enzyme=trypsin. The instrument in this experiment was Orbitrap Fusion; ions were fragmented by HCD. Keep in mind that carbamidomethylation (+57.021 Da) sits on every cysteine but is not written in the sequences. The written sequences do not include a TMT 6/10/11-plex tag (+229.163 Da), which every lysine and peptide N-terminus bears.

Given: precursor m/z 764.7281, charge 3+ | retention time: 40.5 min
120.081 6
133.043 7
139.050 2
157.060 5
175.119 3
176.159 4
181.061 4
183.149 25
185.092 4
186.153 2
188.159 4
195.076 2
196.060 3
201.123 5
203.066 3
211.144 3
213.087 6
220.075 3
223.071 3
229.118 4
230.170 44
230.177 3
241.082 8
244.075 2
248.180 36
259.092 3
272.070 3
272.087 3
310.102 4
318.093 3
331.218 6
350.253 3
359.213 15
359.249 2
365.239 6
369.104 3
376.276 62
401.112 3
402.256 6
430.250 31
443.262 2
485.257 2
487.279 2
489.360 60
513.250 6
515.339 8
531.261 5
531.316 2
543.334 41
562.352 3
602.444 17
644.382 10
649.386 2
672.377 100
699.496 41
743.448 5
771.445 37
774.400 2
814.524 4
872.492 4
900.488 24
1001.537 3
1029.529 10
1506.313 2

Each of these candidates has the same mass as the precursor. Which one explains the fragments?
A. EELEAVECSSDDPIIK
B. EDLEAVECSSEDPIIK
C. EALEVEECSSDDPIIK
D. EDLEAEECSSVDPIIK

The answer is EALEVEECSSDDPIIK, option C. Matches (b and y ions) = 9 for A, 7 for B, 13 for C and 7 for D.

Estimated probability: 99%
Labelled peaks: [(376.276, "y1"), (489.360, "y2"), (602.444, "y3"), (699.496, "y4"), (350.253, "y4++"), (814.524, "y5"), (359.213, "b1"), (430.250, "b2"), (543.334, "b3"), (672.377, "b4"), (771.445, "b5"), (900.488, "b6"), (1029.529, "b7"), (359.249, "y1-NH3"), (331.218, "a1"), (402.256, "a2"), (515.339, "a3"), (644.382, "a4"), (743.448, "a5"), (872.492, "a6"), (1001.537, "a7"), (183.149, "int. PI-CO"), (185.092, "int. DP-CO"), (201.123, "int. EV-CO"), (203.066, "int. SD"), (211.144, "int. PI"), (213.087, "int. DP"), (229.118, "int. EV"), (241.082, "int. EE-H2O"), (259.092, "int. EE"), (318.093, "int. SDD"), (133.043, "imm(C(cam))"), (230.170, "tag ion")]